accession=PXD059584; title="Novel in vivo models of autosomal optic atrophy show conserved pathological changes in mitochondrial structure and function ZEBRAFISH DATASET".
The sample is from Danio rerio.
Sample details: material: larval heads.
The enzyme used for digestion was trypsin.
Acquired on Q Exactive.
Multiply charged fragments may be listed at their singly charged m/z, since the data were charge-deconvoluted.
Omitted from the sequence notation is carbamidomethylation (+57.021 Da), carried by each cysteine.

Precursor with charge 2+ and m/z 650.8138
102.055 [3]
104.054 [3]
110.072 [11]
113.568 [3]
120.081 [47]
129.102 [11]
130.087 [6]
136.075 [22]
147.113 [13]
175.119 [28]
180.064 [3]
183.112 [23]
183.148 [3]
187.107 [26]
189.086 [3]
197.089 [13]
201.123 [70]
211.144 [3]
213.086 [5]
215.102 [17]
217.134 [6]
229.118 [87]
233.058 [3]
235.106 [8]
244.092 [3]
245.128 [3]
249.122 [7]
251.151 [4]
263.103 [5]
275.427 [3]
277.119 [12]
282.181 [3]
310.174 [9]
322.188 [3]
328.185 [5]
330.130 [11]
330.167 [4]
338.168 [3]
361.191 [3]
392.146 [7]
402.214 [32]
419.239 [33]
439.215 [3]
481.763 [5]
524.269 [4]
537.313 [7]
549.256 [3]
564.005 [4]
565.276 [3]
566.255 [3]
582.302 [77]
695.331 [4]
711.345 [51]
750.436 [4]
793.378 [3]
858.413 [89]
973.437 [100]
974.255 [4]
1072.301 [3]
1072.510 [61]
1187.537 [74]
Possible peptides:
* IDVDFEYPFR, confident, 99%
Calculated monoisotopic mass: 1299.6136 Da
Error: -0.4 ppm
Backbone bonds with an ion: 9 of 9
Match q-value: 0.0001
From protein: Synaptophysin (sypa, B0S5B9)
Annotation: 973.437 -> y7+; 858.413 -> y6+; 229.118 -> b2+; 582.302 -> y4+; 1187.537 -> y9+; 201.123 -> a2+; 1072.510 -> y8+; 711.345 -> y5+; 120.081 -> imm F; 419.239 -> y3+; 402.214 -> y3-NH3+; 175.119 -> y1+; 187.107 -> int DV-CO; 136.075 -> imm Y; 215.102 -> int DV; 277.119 -> int FE; 330.130 -> int DVD; 310.174 -> b3-H2O+; 235.106 -> int DF-CO; 392.146 -> int DFE; 249.122 -> int FE-CO; 217.134 -> int PF-CO; 328.185 -> b3+; 263.103 -> int DF; 322.188 -> y2+; 565.276 -> y4-NH3+; 102.055 -> imm E; 245.128 -> int PF